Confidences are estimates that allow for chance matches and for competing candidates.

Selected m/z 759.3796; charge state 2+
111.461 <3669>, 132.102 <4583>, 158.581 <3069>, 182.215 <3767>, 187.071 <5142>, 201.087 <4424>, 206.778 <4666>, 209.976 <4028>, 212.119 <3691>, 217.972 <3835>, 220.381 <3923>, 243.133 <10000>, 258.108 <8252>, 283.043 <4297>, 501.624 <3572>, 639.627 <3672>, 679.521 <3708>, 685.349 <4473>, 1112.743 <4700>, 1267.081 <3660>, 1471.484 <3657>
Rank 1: DAAINSLLQMAEEL, probability 0.90
Chemical formula: C64H108N16O24S; Theoretical neutral mass: 1516.7443 Da; Share of listed intensity explained: 34%; Bond coverage: 4 of 13; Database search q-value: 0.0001; Taxon: Sparus aurata; Measured neutral mass: 1516.745 Da; Stretches of unproven order: D1-A2, I4-L7, L8-E13
Fragment assignments:
243.133: y2-H2O
258.108: b3
187.071: b2
132.102: y1
685.349: b7

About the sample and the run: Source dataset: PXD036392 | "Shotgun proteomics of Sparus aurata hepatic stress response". Taxonomy: Sparus aurata. Enzyme used for proteolysis: trypsin. What were the spectra measured on? Q Exactive.